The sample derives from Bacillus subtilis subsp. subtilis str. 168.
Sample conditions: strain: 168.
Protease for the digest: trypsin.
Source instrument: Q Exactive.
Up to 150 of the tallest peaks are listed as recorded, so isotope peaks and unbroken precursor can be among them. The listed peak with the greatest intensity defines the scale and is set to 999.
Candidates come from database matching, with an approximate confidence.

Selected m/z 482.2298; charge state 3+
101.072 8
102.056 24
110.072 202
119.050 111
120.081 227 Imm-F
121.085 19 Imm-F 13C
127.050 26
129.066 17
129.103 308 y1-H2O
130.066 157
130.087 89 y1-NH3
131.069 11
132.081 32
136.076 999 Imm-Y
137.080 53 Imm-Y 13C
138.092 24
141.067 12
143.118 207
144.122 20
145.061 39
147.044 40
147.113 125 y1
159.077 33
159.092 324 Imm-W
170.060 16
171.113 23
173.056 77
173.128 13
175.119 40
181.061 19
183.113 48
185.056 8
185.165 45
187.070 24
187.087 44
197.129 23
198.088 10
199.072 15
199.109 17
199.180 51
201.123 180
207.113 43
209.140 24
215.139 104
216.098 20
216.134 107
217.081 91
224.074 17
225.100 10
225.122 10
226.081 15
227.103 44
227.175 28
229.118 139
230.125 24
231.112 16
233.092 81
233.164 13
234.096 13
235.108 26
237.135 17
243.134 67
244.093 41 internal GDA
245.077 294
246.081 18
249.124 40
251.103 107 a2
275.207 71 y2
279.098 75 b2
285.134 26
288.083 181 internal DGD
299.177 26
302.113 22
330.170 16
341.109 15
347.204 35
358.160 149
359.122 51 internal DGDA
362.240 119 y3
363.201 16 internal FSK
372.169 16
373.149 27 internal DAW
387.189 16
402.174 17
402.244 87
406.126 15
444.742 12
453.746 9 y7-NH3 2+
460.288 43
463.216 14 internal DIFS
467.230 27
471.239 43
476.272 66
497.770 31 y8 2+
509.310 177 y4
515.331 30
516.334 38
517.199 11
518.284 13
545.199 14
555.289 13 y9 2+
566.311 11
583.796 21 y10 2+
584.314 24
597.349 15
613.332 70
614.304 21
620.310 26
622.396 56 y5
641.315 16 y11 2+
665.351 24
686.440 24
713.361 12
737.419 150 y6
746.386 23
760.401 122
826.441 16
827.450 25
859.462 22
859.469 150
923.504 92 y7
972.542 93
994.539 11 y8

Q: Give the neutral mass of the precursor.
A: With 1.00728 as the proton mass, (m/z − 1.00728) × 3 = 1443.668 Da.

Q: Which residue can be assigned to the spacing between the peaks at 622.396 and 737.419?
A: They sit 115.023 apart, and that matches aspartate (D) (residue mass 115.027).

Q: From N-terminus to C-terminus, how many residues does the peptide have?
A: 12 amino acid residues.

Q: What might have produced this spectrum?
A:
* YDGDAWDIFSKK | 99%

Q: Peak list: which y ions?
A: y1, y2, y3, y4, y5, y6, y7, y8, y9, y10 and y11.

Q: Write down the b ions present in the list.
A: b2.

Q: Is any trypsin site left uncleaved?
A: Yes, 1: after K11.

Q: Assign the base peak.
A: You are looking at Imm-Y at m/z 136.076, which corresponds to the immonium ion of tyrosine.